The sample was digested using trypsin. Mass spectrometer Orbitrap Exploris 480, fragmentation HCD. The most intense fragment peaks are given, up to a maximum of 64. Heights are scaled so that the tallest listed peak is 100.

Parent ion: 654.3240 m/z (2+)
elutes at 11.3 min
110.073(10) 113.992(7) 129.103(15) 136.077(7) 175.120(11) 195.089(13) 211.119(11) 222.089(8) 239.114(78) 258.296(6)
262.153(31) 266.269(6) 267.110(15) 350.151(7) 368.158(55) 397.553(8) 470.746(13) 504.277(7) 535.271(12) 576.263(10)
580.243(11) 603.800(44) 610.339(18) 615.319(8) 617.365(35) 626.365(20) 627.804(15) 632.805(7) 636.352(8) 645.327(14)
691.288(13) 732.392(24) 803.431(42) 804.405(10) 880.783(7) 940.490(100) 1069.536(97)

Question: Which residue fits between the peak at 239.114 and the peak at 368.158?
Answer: Between the peaks lies a gap of 129.044, matching glutamate (E), for which the residue mass is 129.043.

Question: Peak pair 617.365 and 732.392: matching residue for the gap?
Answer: Spacing 115.027 -> aspartate (D), residue mass 115.027.

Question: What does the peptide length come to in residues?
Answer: A total of 11 residues.

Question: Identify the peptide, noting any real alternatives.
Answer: THEHADLLESR
Confidence in the match: firm

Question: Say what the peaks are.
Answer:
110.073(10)[immonium H] 113.992(7)[?] 129.103(15)[?] 136.077(7)[?] 175.120(11)[y1] 195.089(13)[?] 211.119(11)[a2] 222.089(8)[?] 239.114(78)[b2] 258.296(6)[?]
262.153(31)[y2] 266.269(6)[?] 267.110(15)[internal-HE] 350.151(7)[b3-H2O] 368.158(55)[b3] 397.553(8)[?] 470.746(13)[y8 2+] 504.277(7)[y4] 535.271(12)[y9 2+] 576.263(10)[?]
580.243(11)[?] 603.800(44)[y10 2+] 610.339(18)[?] 615.319(8)[?] 617.365(35)[y5] 626.365(20)[?] 627.804(15)[?] 632.805(7)[?] 636.352(8)[?] 645.327(14)[?]
691.288(13)[b6] 732.392(24)[y6] 803.431(42)[y7] 804.405(10)[?] 880.783(7)[?] 940.490(100)[y8] 1069.536(97)[y9]